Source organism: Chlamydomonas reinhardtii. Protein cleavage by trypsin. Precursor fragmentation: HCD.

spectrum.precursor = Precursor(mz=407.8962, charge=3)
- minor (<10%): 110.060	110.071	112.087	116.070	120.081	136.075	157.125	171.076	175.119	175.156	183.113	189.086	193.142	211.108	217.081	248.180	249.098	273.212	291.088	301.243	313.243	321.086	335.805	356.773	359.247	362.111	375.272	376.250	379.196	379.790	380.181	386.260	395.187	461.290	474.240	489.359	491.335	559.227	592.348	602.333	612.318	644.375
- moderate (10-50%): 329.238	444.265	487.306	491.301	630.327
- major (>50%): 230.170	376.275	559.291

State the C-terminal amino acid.
K, that is, lysine.

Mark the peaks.
y1: 376.275
y2: 491.301
y3: 592.348
b1: 329.238
b2: 444.265
b3: 559.291
b4: 630.327
y1-NH3: 359.247
b4-H2O: 612.318
a1: 301.243
a4: 602.333
internal TD-CO: 189.086
internal TD: 217.081
intact tag: 230.170

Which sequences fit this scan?
[TMT6plex]-VDDATDK[TMT6plex]
Confidence: high, 99%

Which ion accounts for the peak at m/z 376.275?
m/z 376.275 is due to y1, that is, the last residue (K), charge 1+.

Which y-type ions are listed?
y1, y2 and y3.